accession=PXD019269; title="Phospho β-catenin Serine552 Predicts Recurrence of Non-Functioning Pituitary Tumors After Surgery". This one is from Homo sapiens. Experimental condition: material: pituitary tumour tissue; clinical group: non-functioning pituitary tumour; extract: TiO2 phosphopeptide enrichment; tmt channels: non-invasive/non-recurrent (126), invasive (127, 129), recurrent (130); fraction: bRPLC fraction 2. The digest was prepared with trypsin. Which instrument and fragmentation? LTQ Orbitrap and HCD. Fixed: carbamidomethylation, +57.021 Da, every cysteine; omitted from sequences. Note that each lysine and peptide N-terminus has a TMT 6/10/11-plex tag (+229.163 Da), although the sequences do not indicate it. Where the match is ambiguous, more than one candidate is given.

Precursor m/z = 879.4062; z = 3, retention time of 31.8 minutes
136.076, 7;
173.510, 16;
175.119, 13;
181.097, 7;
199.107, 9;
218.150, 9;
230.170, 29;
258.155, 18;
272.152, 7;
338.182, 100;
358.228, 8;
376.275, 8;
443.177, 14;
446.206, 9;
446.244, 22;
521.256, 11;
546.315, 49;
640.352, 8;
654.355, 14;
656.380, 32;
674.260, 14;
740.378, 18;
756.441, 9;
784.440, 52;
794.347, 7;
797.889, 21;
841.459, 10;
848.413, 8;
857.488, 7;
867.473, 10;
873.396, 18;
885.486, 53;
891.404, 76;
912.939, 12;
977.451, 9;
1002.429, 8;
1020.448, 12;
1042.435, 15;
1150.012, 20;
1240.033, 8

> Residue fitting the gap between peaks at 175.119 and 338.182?
A difference of 163.063 is observed; it matches tyrosine (Y), residue mass 163.063.

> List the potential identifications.
1. QKFNDSEGDDTEETEDYR, probability 99%

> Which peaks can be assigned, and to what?
136.076 imm(Y), 175.119 y_1+, 230.170 intact tag, 338.182 y_2+, 358.228 b_1+, 546.315 b_5++, 654.355 b_7++, 740.378 b_9++, 797.889 b_10++, 848.413 b_11++, 873.396 precursor-H2O+++, 912.939 b_12++, 977.451 b_13++, 1042.435 y_8+, 1150.012 b_16++

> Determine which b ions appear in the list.
b1, b5, b7, b9, b10, b11, b12, b13 and b16.

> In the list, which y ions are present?
y1, y2 and y8.